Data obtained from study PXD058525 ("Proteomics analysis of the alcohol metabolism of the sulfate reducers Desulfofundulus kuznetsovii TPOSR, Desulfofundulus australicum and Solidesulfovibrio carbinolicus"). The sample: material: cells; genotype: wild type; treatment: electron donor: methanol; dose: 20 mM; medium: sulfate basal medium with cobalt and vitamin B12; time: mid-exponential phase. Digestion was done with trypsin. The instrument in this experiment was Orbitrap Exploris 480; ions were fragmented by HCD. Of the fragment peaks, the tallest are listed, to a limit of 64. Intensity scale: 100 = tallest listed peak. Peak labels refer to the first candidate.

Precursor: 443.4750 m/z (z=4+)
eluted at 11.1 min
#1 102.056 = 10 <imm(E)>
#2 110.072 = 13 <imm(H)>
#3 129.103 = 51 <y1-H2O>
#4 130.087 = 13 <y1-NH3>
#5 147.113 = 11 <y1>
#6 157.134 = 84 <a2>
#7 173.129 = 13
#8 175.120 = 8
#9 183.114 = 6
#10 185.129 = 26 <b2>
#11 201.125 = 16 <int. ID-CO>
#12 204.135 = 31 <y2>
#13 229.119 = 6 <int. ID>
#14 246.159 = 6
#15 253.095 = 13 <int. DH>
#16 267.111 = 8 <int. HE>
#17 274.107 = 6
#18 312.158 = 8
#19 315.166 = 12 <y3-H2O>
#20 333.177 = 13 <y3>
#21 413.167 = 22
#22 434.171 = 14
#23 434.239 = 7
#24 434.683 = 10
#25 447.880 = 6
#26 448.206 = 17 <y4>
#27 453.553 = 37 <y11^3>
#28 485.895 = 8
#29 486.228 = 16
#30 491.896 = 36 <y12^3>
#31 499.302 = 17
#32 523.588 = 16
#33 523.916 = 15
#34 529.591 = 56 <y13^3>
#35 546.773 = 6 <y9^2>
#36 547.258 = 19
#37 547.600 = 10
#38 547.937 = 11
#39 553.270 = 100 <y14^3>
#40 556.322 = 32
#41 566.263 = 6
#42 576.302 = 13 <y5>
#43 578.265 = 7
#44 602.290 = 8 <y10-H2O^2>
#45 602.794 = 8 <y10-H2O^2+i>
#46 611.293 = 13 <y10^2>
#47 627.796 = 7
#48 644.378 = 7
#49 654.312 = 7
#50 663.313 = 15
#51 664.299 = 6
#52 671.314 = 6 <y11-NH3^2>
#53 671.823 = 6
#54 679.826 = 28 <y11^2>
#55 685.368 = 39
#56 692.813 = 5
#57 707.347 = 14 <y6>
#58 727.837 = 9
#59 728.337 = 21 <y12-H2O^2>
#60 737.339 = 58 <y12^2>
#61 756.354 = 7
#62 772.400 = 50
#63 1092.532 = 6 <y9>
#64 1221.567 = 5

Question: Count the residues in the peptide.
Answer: The peptide is 15 residues long.

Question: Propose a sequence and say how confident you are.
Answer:
1. LAIDHEKEQMKDEGK (99%)

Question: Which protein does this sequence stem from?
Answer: Recombination-associated protein RdgC (C3Y92_15500, A0A4P6HRP3, Solidesulfovibrio carbinolicus), residues 94 to 108.

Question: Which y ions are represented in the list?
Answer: y1, y2, y3, y4, y5, y6, y9, y10, y11, y12, y13 and y14.

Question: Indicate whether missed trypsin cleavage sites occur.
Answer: 2; cleavage was missed after K7 and K11.

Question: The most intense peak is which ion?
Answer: For m/z 553.270, the assignment is y14^3: the last 14 residues (AIDHEKEQMKDEGK), charge 3+.